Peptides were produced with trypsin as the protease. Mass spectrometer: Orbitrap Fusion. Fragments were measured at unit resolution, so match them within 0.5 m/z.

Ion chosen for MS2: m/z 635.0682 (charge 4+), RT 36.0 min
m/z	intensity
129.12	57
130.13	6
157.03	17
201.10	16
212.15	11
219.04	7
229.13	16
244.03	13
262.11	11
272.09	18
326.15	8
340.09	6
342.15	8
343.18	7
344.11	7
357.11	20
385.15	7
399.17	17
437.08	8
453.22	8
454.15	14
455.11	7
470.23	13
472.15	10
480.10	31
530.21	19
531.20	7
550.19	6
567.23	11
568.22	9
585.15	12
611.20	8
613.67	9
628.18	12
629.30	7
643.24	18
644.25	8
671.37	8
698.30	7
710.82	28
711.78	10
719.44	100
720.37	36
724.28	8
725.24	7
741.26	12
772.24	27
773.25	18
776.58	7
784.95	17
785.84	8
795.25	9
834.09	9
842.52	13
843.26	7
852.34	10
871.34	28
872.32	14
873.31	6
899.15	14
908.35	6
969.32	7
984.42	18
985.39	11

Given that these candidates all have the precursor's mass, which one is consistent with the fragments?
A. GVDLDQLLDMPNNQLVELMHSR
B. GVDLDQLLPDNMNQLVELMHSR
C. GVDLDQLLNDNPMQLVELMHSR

A, peptide GVDLDQLLDMPNNQLVELMHSR. Matched b and y ions stand at 19 for A, 16 for B and 15 for C.

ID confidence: confident, 99%
Fragment annotation:
* 129.12 = a2
* 157.03 = b2
* 244.03 = a3 or y2-H2O
* 262.11 = y2
* 272.09 = b3
* 357.11 = a4
* 385.15 = b4
* 399.17 = y3
* 472.15 = a5
* 480.10 = y12+++
* 530.21 = y4
* 531.20 = y4 isotope
* 611.20 = b6-NH3
* 628.18 = b6
* 643.24 = y5
* 644.25 = y5 isotope
* 719.44 = y12++
* 724.28 = b7-NH3
* 741.26 = b7
* 772.24 = y6
* 773.25 = y6 isotope
* 784.95 = y13++
* 842.52 = y14++
* 871.34 = y7
* 872.32 = y7 isotope
* 899.15 = y15++
* 969.32 = b9
* 984.42 = y8
* 985.39 = y8 isotope